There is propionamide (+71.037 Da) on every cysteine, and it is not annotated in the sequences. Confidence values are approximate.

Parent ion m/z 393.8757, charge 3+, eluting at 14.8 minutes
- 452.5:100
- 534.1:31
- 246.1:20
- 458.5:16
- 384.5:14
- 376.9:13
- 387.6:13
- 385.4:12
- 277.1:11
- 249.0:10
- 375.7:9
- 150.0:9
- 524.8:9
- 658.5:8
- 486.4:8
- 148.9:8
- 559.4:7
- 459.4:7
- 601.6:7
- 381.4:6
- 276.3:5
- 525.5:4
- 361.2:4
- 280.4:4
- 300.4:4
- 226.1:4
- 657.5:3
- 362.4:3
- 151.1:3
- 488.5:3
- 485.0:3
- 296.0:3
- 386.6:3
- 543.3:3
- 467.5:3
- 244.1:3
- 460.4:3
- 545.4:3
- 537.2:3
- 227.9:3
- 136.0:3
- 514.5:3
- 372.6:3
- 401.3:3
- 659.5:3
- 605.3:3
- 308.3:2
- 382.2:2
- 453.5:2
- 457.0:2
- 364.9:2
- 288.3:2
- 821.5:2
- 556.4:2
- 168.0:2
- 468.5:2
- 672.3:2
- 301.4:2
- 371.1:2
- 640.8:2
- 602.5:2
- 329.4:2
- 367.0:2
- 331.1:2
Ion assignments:
246.1 → y2 +AR
361.2 → y3 +D
288.3 → y5²⁺ +DV
452.5 → y8²⁺ +TRA
534.1 → y9²⁺ +Y
277.1 → b2 +LY
605.3 → b5 +TRA
524.8 → y9-H2O²⁺
249.0 → a2
136.0 → Imm-Y
Top candidate: LYTRADVDAR
Probability: 99%
Mods: none
Formula: C50H82N16O17
Error: +0.7 ppm
Share of listed intensity explained: 44%
Bonds covered: 5 of 9
Source protein: PTS glucose transporter subunit IIA (CPZ25_020425, A0A4P9CF28)
Position in protein: 461-470
Organism: Eubacterium maltosivorans
Order not shown by the fragments: T3-A5, D6-V7, A9-R10

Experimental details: The biological source of the sample is Eubacterium maltosivorans. Eubacterium maltosivorans, a human intestinal acetogen, was grown on lactate plus acetate, on H2/CO2, or on glucose to find proteins involved in lactate use and in the Wood-Ljungdahl pathway. Cell proteomes from each growth condition (three biological replicates each) were compared. The sample: material: cells; time: late exponential phase. Proteins were digested with trypsin. The instrument was LTQ Orbitrap, and the fragmentation method was CID. Fragment masses are of low resolution, good to about 0.5 m/z.